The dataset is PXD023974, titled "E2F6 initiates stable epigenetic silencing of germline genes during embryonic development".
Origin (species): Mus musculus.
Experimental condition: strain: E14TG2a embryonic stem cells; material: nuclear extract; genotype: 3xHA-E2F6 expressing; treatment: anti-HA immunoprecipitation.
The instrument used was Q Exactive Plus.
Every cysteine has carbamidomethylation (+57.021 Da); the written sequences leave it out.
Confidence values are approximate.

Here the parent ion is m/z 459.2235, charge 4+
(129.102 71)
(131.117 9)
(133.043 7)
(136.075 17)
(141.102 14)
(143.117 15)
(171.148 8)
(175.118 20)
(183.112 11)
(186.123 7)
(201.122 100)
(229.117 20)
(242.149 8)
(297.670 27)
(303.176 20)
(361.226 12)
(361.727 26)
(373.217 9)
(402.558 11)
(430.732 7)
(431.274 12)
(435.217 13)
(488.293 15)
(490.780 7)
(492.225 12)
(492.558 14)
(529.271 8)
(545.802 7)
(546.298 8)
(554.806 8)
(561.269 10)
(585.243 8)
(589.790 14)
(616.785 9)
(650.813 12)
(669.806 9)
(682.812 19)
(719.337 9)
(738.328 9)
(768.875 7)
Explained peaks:
  175.118 y1
  303.176 y2
  431.274 y3
  488.293 y4
  373.217 y6^2
  430.732 y7^2
  561.269 y9^2
  682.812 y11^2
  229.117 b2
  529.271 y9-CH4SO^2
  616.785 y10-NH3^2
  650.813 y11-CH4SO^2
  738.328 y12-NH3^2
  201.122 a2
Interpretation: DLIQDQNM(+15.99)DEKGKQR [99%]
Modifications: oxidation on M8
Formula: C73H124N24O29S
Calculated mass: 1832.8687 Da
Share of listed intensity explained: 43%
Backbone bonds with an ion: 9 of 14
Taxon: Mus musculus
Neutral mass: 1832.865 Da